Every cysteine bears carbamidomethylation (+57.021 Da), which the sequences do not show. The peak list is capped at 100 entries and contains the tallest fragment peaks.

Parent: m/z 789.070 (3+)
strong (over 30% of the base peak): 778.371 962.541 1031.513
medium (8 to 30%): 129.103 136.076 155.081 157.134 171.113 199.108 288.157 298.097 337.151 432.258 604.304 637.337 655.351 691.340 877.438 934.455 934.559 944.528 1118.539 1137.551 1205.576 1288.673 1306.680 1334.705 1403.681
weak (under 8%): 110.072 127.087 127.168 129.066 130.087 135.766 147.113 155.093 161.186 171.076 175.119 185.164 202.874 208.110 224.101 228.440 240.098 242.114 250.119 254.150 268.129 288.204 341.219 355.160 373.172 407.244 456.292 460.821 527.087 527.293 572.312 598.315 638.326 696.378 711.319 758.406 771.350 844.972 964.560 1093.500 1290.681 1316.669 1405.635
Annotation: int(PG-CO) 127.087, int(PG) 155.081, int(VA) 171.113, y1 175.119, int(PT) 199.108, int(SPG-H2O) 224.101, b2-H2O 240.098, int(SPG) 242.114, int(PGV) 254.150, int(PTSS) 373.172, y4 432.258, b4 527.293, b10-NH3++ 572.312, y6 604.304, b5-H2O 637.337, b5-NH3 638.326, b5 655.351, y7 691.340, y8 778.371, y9 877.438, y10 934.455, b8-H2O 944.528, b8 962.541, y11 1031.513, y12 1118.539, y13 1205.576, b12 1334.705, y15 1403.681
Hits: {"EQLRQPPLPTSSPGVSSGDSVAR": "probable"}
Cleavages seen: 13 of 22
Observed mass: 2364.188 Da
Stretches of unproven order: E1-R4, P6-L8, P9-T10, G18-D19, S20-A22

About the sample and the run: This sample is of Homo sapiens origin. The sample: strain: HEK293T; material: cells; method: Q Exactive, data-dependent MS/MS. Protease: trypsin. Fragmentation = HCD.